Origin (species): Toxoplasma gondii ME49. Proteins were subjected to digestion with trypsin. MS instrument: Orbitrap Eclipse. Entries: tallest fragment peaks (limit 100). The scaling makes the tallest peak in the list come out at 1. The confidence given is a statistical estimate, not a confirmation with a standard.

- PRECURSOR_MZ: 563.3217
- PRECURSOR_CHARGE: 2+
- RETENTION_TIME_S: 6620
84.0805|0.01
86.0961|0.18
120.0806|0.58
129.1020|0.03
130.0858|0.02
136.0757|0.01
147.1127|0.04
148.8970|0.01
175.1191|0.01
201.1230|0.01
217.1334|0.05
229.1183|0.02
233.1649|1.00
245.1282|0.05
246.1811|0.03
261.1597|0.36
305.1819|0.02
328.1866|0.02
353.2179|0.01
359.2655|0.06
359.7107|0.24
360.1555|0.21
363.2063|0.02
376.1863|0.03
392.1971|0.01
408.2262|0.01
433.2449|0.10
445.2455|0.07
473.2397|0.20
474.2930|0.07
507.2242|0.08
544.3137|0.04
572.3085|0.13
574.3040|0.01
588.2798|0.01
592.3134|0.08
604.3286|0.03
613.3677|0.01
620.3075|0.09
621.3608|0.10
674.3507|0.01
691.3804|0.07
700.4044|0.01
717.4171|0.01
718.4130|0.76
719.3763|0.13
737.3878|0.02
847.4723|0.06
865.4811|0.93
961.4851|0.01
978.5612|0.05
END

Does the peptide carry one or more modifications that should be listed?
Modifications to report: none.

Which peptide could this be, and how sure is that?
FIFPFDLVK (confidence 0.99)

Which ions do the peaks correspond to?
| m/z | ion |
|---|---|
| 84.0805 | K-NH3 immonium |
| 86.0961 | L/I immonium |
| 120.0806 | F immonium |
| 129.1020 | y1-H2O |
| 130.0858 | y1-NH3 |
| 147.1127 | y1 |
| 201.1230 | internal DL-CO |
| 217.1334 | internal FP-CO |
| 229.1183 | internal DL |
| 233.1649 | a2 |
| 245.1282 | internal FP |
| 246.1811 | y2 |
| 261.1597 | b2 |
| 328.1866 | internal DLV |
| 359.2655 | y3 |
| 359.7107 | y6++ |
| 360.1555 | internal PFD |
| 376.1863 | internal FDL |
| 392.1971 | internal FPF |
| 408.2262 | b3 |
| 433.2449 | y7++ |
| 473.2397 | internal PFDL |
| 474.2930 | y4 |
| 507.2242 | internal FPFD |
| 572.3085 | internal PFDLV |
| 604.3286 | y5-NH3 |
| 621.3608 | y5 |
| 700.4044 | y6-H2O |
| 718.4130 | y6 |
| 847.4723 | y7-H2O |
| 865.4811 | y7 |
| 978.5612 | y8 |

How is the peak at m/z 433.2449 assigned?
Ion y7++ is the peak at m/z 433.2449: the last 7 residues (FPFDLVK), charge 2+.

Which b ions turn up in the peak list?
b2 and b3.

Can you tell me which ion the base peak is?
m/z 233.1649 is a2: the first 2 residues (FI), charge 1+, minus CO.